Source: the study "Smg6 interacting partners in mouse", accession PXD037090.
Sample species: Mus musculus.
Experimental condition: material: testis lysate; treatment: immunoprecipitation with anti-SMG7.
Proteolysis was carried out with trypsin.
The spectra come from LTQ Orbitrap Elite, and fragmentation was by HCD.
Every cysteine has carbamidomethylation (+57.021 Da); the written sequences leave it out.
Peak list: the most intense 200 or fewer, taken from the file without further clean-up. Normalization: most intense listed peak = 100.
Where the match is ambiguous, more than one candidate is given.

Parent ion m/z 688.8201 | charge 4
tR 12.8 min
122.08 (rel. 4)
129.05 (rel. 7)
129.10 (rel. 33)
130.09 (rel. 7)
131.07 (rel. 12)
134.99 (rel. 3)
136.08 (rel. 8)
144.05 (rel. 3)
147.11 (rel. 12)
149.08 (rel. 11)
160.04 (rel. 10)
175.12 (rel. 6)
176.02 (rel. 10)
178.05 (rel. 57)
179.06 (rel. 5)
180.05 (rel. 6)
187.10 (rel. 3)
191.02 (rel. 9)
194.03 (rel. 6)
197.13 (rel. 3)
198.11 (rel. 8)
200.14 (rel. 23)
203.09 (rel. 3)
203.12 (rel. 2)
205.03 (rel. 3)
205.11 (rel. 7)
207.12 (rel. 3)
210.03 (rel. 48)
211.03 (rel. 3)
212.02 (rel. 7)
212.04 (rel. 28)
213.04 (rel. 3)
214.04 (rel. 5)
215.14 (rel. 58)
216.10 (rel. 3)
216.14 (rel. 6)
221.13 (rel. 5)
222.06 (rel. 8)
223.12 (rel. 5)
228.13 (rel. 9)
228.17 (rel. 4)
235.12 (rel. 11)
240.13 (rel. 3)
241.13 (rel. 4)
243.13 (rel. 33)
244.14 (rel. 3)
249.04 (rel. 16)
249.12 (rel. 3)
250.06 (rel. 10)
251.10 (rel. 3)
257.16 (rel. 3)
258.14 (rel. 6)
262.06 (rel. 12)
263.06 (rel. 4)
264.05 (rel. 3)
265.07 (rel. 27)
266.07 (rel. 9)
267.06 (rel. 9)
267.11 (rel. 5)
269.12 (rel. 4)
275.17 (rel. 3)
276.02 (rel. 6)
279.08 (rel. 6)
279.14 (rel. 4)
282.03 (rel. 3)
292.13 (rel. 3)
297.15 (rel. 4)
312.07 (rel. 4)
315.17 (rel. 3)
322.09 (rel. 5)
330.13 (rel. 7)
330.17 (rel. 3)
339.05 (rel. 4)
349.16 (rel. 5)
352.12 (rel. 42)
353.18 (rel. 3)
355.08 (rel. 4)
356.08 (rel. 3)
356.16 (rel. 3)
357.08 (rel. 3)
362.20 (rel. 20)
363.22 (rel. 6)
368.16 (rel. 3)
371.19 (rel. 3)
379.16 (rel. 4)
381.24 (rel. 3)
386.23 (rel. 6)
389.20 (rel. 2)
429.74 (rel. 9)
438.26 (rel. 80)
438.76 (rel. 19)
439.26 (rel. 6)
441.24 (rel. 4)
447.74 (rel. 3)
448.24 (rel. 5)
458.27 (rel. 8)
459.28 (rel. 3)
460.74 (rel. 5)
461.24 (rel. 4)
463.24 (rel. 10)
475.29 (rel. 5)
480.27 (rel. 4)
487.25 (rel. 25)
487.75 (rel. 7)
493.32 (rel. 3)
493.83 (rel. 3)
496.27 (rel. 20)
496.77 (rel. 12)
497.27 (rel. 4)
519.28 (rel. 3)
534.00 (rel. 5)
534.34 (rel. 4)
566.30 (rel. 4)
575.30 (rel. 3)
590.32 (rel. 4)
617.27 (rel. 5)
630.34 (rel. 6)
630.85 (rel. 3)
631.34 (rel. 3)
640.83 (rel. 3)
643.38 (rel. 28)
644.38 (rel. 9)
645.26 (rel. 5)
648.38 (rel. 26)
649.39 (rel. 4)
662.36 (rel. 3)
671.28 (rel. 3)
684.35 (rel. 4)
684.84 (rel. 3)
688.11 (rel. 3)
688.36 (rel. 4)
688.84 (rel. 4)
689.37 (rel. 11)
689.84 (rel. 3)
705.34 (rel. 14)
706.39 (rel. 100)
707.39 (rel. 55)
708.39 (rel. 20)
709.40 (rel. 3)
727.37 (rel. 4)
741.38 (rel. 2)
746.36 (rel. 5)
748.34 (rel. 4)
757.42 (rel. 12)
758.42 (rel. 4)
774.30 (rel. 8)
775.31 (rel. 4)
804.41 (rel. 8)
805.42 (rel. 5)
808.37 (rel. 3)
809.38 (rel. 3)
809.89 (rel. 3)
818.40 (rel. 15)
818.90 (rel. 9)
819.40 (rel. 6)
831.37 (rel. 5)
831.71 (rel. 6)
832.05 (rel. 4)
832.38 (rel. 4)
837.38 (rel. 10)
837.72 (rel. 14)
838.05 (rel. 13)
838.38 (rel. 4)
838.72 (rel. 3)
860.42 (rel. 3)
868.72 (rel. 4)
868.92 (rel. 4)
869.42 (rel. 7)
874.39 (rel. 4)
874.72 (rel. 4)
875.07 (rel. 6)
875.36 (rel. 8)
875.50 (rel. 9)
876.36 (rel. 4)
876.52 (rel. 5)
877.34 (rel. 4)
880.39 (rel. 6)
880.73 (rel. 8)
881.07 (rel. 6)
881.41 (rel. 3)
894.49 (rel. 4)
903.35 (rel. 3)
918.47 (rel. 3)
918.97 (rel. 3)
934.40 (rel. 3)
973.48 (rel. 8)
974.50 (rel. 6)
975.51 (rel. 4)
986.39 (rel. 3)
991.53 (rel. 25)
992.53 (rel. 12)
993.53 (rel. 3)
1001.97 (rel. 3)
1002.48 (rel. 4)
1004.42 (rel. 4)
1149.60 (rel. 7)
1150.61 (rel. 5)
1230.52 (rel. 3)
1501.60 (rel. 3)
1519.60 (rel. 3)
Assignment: IESYQEHETPGNSMGTPHNPAISQK
Reliability: 99%
Modifications: none; Chemical formula: C116H178N34O42S; Protein: RIKEN cDNA 4930407I10 gene (4930407I10Rik, D3Z5T8); Residues the ladder does not order: Y4-E6, H7-E8, P10-S13, G15-T16, P20-A21
Peak labels:
  147.11 y1
  275.17 y2
  362.20 y3
  475.29 y4
  643.38 y6
  757.42 y7
  447.74 y8++
  991.53 y9
  496.27 y9++
  1149.60 y11
  575.30 y11++
  640.83 y12++
  818.40 y16++
  868.92 y17++
  1001.97 y19++
  808.37 y22+++
  837.38 y23+++
  880.39 y24+++
  243.13 b2
  330.17 b3
  129.10 y1-H2O
  130.09 y1-NH3
  257.16 y2-H2O
  258.14 y2-NH3
  566.30 y11-H2O++
  809.89 y16-NH3++
  215.14 a2
  269.12 PGN internal
  349.16 PHN internal
  356.16 PGNS internal
  368.16 HET internal
  379.16 SYQ internal
  497.27 PAISQ internal
  136.08 Y immonium
  216.14 a2 iso1
  244.14 b2 iso1
  496.77 y9++ iso1
  644.38 y6 iso1
  758.42 y7 iso1
  818.90 y16++ iso1
  819.40 y16++ iso2
  837.72 y23+++ iso1
  838.05 y23+++ iso2
  838.38 y23+++ iso3
  869.42 y17++ iso1
  880.73 y24+++ iso1
  881.07 y24+++ iso2
  881.41 y24+++ iso3
  992.53 y9 iso1
  993.53 y9 iso2
  1002.48 y19++ iso1
  1150.61 y11 iso1